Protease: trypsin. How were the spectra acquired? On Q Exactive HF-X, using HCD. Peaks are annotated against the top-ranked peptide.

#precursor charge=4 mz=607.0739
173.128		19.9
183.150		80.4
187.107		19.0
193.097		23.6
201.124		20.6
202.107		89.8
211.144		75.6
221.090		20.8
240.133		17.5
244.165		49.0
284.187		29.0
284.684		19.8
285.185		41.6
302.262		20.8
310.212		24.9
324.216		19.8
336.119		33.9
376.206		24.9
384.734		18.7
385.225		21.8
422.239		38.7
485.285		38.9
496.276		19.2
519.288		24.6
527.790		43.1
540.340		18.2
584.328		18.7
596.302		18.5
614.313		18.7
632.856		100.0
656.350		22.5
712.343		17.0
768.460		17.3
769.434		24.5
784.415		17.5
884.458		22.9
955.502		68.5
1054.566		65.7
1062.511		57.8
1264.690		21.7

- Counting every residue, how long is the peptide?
  Its length is 21 residues.

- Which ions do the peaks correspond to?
  244.165 is y2 +PK | 519.288 is y4 +FQ | 656.350 is y5 +H | 769.434 is y6 +I | 385.225 is y6^2+ | 884.458 is y7 +D | 955.502 is y8 +A | 1054.566 is y9 +V | 527.790 is y9^2+ | 584.328 is y10^2+ +L | 1264.690 is y11 +P | 632.856 is y11^2+ | 422.239 is y11^3+ | 614.313 is b5 | 784.415 is b7 +LG | 1062.511 is b9 +YD | 240.133 is b2-H2O | 596.302 is b5-H2O | 183.150 is int(PL-CO) | 193.097 is int(GY-CO) | 211.144 is int(PL) | 221.090 is int(GY) | 310.212 is int(VPL) | 336.119 is int(GYD) | 496.276 is int(PLVAD)

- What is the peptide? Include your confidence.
  EKLNELGYDVPLVADIHFQPK
P(correct): 0.99
Could also be: -

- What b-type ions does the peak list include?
  b5, b7 and b9.